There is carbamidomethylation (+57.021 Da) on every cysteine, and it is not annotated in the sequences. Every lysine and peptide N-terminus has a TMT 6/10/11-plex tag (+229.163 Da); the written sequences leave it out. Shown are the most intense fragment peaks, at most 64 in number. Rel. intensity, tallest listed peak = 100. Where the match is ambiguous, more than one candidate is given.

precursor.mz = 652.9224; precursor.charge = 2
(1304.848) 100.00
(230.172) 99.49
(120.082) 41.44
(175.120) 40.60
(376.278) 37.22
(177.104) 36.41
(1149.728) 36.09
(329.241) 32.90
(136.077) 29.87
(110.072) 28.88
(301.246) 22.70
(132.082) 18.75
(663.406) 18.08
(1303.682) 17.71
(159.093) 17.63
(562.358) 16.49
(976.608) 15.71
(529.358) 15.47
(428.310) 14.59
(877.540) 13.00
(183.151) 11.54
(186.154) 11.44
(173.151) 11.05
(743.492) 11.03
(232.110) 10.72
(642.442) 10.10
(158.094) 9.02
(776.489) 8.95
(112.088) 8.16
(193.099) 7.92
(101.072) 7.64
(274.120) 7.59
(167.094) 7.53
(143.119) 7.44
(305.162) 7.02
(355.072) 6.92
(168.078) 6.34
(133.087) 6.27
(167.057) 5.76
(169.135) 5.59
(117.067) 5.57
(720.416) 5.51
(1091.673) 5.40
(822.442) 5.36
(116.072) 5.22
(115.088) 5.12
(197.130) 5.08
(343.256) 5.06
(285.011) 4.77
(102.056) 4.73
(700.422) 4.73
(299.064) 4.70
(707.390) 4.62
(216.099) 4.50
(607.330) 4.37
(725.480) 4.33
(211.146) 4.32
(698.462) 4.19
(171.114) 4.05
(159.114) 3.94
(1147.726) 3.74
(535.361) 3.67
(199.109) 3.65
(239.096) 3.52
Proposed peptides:
1. VVTLTWK (99%)
Modifications: only the fixed ones
Molecular formula: C57[13C]8H107N11[15N]2O14
Precursor error: +2.5 ppm
Share of listed intensity explained: 47%
Bonds covered: 6 of 6
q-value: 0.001
Species: Cupriavidus necator
Peak labels: 376.28 is y1; 562.36 is y2; 663.41 is y3; 776.49 is y4; 877.54 is y5; 976.61 is y6; 329.24 is b1; 428.31 is b2; 529.36 is b3; 642.44 is b4; 743.49 is b5; 725.48 is b5-H2O; 301.25 is a1; 1304.85 is p; 159.09 is W immonium; 230.17 is whole tag

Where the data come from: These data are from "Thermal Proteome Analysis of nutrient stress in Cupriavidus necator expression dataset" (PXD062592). Derived from Cupriavidus necator H16. Experimental condition: strain: H16; material: cells. Digested with trypsin. Acquisition instrument: Q Exactive. Fragment peaks have been charge-reduced to 1+ wherever their charge could be determined.